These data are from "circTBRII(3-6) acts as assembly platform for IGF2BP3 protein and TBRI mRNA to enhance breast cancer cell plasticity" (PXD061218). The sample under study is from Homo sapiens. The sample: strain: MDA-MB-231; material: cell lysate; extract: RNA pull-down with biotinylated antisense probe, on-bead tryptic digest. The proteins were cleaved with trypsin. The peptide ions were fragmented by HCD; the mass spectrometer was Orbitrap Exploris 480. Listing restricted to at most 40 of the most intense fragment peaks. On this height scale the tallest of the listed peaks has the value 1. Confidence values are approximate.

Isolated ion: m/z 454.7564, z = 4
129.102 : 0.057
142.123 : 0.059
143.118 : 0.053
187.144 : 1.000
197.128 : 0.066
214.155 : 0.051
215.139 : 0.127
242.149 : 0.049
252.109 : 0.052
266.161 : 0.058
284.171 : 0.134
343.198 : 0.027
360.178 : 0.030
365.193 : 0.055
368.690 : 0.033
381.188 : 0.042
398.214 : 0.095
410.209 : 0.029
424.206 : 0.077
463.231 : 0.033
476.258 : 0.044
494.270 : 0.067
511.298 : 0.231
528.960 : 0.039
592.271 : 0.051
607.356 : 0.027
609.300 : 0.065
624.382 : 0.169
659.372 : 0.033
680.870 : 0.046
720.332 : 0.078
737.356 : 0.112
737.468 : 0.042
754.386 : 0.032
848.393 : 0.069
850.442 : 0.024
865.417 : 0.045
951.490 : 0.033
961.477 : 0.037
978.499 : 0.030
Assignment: TIQLTHEQQLILNHK
Match probability: 99%
Monoisotopic mass: 1815.0003 Da
Precursor error: -2.1 ppm
Intensity explained: 71%
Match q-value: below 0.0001
Protein match: F-box DNA helicase 1 (FBH1, Q8NFZ0)
Position in protein: 438-452
Taxon: Homo sapiens
Annotated peaks: 129.102 [y1-H2O], 187.144 [a2], 197.128 [b2-H2O], 214.155 [internal IQ-CO], 215.139 [b2], 242.149 [internal IQ], 252.109 [internal NH], 266.161 [y2-H2O], 284.171 [y2], 343.198 [b3], 365.193 [internal LNH], 381.188 [y3-NH3], 398.214 [y3], 494.270 [y4-NH3], 511.298 [y4], 607.356 [y5-NH3], 624.382 [y5], 680.870 [y11²⁺], 737.468 [y6], 951.490 [b8]